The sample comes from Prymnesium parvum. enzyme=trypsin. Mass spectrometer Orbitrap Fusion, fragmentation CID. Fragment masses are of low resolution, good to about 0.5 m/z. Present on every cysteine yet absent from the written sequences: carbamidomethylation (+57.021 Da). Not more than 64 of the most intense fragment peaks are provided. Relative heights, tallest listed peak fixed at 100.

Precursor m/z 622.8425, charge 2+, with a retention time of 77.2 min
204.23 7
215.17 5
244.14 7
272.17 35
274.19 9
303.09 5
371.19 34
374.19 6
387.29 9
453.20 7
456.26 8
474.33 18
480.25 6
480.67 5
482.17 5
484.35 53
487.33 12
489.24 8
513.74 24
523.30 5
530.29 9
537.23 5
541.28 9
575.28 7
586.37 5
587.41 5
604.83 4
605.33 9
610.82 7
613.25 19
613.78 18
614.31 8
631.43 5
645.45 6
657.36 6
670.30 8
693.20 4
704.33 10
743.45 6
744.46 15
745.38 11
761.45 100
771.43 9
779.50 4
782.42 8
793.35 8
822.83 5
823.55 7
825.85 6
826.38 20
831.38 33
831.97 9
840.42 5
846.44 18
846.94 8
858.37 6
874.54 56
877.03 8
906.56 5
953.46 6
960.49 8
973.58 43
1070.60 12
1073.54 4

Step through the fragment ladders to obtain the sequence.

Precursor (2+) at m/z 622.8425: neutral mass 1243.670 Da.

y series, reading in from the C-terminus, initial value water plus a proton (19.018):
y2 274.19: +255.17 = a gap (could be R + V, in either order)
y3 387.29: +113.10 = L/I
y4 474.33: +87.04 = S
y5 575.28: +100.95 = T
y6 704.33: +129.05 = E
y7 761.45: +57.12 = G
y8 874.54: +113.09 = L/I
y9 973.58: +99.04 = V
Between the last y ion and the whole peptide (MH+): 271.10 = a gap (could be D + R, in either order)

b ladder as read from the N-terminus, with a proton (1.007) as the base:
b? 272.17: +271.16 = a gap (could be D + R, in either order)
b? 371.19: +99.02 = V
b? 484.35: +113.16 = L/I
b? 541.28: +56.93 = G
b? 670.30: +129.02 = E
b? 771.43: +101.13 = T
b? 858.37: +86.94 = S
b? 1070.60: +212.23 = a gap (could be D + P, or L/I + V, in either order)
Final b -> MH+ less water: 156.07 = R

b 1070.60 plus y 274.19 differs from the neutral mass plus two protons by 99.10 = V

So far the sequence reads {271.16}VLGETSLVR, with masses in place of the unread parts. Each L may be isoleucine.

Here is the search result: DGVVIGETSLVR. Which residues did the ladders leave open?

DGV accounts for the 271.16 gap (calc. 271.117).
The whole peptide comes to 1243.677 Da, against 1243.670 measured.

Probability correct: 0.99
Peak annotations:
274.19  y(2)+
387.29  y(3)+
474.33  y(4)+
575.28  y(5)+
704.33  y(6)+
761.45  y(7)+
874.54  y(8)+
973.58  y(9)+
487.33  y(9)++
272.17  b(3)+
371.19  b(4)+
484.35  b(5)+
541.28  b(6)+
670.30  b(7)+
771.43  b(8)+
858.37  b(9)+
1070.60  b(11)+
744.46  y(7)-NH3+
523.30  b(6)-H2O+
840.42  b(9)-H2O+
953.46  b(10)-H2O+
244.14  a(3)+
456.26  a(5)+
613.78  precursor-H2O++